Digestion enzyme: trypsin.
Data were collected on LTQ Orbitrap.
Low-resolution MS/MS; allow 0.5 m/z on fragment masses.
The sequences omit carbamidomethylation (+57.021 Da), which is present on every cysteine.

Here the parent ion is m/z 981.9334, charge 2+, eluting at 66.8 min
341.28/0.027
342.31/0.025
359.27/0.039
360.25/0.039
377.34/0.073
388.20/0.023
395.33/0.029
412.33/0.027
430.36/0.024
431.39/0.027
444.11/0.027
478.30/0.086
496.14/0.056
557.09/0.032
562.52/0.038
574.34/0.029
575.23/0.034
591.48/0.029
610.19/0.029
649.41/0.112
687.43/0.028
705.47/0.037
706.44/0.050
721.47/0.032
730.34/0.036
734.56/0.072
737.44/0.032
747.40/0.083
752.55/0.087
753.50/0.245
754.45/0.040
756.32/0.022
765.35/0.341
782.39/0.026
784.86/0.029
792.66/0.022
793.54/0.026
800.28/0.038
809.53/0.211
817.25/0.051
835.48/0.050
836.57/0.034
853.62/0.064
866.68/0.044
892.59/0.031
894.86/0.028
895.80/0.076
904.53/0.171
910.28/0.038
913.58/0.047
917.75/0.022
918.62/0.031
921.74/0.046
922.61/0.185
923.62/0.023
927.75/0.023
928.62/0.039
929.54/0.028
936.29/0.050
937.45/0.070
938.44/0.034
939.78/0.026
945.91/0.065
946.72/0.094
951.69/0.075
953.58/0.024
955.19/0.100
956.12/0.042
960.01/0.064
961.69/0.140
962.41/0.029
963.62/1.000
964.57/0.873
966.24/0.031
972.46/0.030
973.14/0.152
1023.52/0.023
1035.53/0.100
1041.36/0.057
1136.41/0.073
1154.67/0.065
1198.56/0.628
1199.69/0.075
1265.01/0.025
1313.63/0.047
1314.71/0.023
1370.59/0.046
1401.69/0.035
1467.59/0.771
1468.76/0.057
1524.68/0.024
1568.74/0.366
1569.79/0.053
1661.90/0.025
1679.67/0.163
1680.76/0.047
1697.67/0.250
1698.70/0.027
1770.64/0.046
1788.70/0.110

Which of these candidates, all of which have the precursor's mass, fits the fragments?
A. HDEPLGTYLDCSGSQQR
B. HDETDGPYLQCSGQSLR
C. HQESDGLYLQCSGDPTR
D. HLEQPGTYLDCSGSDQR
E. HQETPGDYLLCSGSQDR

The answer is E.

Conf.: confident, 99%
Fragment matches:
b3: 395.33
b4-H2O: 478.30
b4: 496.14
b5-H2O: 575.23
y6: 649.41
a7: 737.44
b7-H2O: 747.40
b7: 765.35
y7: 809.53
y16-H2O^2 or y8-H2O: 904.53
y8: 922.61
y8 isotope: 923.62
prec-H2O^2: 973.14
b9-H2O: 1023.52
y9: 1035.53
b9: 1041.36
b10: 1154.67
y10: 1198.56
y10 isotope: 1199.69
y11: 1313.63
y12: 1370.59
b12: 1401.69
y13: 1467.59
y13 isotope: 1468.76
y14: 1568.74
y14 isotope: 1569.79
y15-H2O: 1679.67
y15: 1697.67
y15 isotope: 1698.70
b16: 1788.70